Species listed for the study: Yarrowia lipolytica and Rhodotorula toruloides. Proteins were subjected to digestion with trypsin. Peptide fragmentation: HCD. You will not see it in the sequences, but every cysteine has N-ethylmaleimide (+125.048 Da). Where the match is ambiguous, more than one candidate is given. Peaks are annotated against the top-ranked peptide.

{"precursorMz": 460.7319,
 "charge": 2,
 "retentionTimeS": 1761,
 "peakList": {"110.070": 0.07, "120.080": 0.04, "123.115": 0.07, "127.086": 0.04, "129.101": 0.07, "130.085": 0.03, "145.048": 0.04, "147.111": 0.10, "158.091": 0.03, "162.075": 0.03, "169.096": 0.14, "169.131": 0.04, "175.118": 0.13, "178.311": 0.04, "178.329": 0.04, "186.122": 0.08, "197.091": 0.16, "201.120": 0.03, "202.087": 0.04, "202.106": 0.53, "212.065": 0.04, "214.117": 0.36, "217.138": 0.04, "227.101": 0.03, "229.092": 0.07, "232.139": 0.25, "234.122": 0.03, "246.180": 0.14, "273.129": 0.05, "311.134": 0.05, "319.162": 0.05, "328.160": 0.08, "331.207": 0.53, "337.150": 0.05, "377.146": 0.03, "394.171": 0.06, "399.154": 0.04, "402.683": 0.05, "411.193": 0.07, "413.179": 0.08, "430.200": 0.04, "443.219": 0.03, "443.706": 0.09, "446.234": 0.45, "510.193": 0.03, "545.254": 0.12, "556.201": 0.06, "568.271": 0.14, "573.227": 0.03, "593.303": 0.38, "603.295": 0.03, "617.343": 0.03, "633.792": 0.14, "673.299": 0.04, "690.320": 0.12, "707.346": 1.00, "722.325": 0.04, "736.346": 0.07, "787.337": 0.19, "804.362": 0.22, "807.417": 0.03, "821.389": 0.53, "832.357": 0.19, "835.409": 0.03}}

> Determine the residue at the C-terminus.
The residue is arginine (R).

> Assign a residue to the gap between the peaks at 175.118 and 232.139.
They sit 57.021 apart, and that matches glycine (G) (residue mass 57.021).

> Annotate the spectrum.
707.35 y6; 331.21 y3; 821.39 y7; 446.23 y4; 593.30 y5; 214.12 b2; 232.14 y2; 804.36 y7-NH3; 197.09 b2-NH3; 175.12 y1; 690.32 y6-NH3; 328.16 b3; 186.12 a2; 229.09 int. NN; 411.19 y7 2+; 311.13 b3-NH3; 402.68 y7-NH3 2+; 120.08 imm. F; 573.23 b5-NH3; 377.15 int. NFD; 158.09 y1-NH3

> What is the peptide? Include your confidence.
- VNNFDVGR, probability 99%